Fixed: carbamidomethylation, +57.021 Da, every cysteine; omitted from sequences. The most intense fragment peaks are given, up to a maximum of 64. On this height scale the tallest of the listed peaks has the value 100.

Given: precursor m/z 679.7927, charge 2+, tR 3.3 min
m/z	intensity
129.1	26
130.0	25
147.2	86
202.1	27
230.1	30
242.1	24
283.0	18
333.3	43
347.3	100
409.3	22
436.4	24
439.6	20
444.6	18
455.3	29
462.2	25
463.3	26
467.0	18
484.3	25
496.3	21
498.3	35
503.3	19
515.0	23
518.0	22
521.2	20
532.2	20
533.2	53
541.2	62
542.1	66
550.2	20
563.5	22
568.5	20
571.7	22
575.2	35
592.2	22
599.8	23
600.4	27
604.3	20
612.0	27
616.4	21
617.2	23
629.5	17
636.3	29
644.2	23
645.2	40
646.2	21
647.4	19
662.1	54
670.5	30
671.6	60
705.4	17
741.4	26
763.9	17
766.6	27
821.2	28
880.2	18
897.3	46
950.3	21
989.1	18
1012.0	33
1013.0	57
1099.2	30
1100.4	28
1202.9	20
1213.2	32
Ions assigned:
- 347.3: y3
- 147.2: y1
- 671.6: prec-NH3^2+
- 533.2: y9^2+
- 897.3: b7
- 670.5: prec-H2O^2+
- 1099.2: b9
- 636.3: b5-NH3
- 821.2: y7
- 129.1: a1 or y1-H2O
- 462.2: y4
- 242.1: y2-H2O
- 409.3: b3
- 950.3: y8
- 521.2: b4-NH3
- 880.2: b7-NH3
Proposed peptide: RHDEDEDDSLK
Conf.: near certain
Chemical formula: C53H83N17O25 | Monoisotopic mass: 1357.5746 Da | Precursor mass error: -2.8 ppm | Backbone bonds with an ion: 7 of 10 | Protein match: Protein furry homolog-like (FRYL, O94915) | Measured neutral mass: 1357.571 Da | Stretches of unproven order: R1-H2, D5-D7

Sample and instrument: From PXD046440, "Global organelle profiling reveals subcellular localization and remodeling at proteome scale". Organisms in this study: Homo sapiens and Human coronavirus OC43. Conditions of this sample: strain: HEK293; material: cells. The protease used was trypsin. Peptides were fragmented with HCD and the spectra were recorded on Orbitrap Fusion Lumos. Fragment masses are of low resolution, good to about 0.5 m/z.